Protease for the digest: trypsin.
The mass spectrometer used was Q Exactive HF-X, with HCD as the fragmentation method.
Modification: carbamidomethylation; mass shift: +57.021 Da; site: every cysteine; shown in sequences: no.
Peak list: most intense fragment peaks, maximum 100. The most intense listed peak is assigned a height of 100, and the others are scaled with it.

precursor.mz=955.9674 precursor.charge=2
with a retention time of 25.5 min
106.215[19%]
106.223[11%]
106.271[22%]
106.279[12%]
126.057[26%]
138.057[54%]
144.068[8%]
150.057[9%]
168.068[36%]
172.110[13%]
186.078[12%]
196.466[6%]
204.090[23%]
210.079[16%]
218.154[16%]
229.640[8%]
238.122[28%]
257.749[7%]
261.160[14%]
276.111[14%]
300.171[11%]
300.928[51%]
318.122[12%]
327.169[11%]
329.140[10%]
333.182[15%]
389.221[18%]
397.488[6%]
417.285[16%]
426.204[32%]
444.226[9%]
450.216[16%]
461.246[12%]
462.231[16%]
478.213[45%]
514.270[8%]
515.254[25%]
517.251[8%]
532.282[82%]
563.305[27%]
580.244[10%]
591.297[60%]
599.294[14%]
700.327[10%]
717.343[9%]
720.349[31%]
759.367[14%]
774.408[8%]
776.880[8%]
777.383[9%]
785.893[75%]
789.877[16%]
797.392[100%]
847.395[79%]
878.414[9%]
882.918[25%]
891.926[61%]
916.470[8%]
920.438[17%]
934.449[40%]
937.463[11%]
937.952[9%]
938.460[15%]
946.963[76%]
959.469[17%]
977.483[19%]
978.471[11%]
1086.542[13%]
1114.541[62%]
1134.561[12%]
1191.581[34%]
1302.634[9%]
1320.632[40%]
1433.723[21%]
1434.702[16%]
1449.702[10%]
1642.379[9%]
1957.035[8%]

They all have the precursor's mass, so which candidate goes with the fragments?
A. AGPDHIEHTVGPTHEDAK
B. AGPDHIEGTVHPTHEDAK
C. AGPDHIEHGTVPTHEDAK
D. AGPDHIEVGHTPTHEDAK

Candidate B.

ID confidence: 0.99
Fragment assignments: 218.154 [y2] | 333.182 [y3] | 450.216 [a5] | 462.231 [y4] | 478.213 [b5] | 517.251 [y9 2+] | 563.305 [a6] | 580.244 [internal PTHED] | 591.297 [b6] | 599.294 [y5] | 700.327 [y6] | 720.349 [b7] | 776.880 [y14-H2O 2+] | 777.383 [y14-NH3 2+] | 785.893 [y14 2+] | 789.877 [b15 2+] | 797.392 [y7] | 847.395 [b16 2+] | 878.414 [b9] | 882.918 [b17 2+] | 891.926 [y16 2+] | 920.438 [y17 2+] | 934.449 [y8] | 946.963 [p-H2O 2+] | 959.469 [b10-H2O] | 977.483 [b10] | 1086.542 [a11] | 1114.541 [b11] | 1134.561 [y10] | 1191.581 [y11] | 1302.634 [y12-H2O] | 1320.632 [y12] | 1433.723 [y13] | 1449.702 [b14]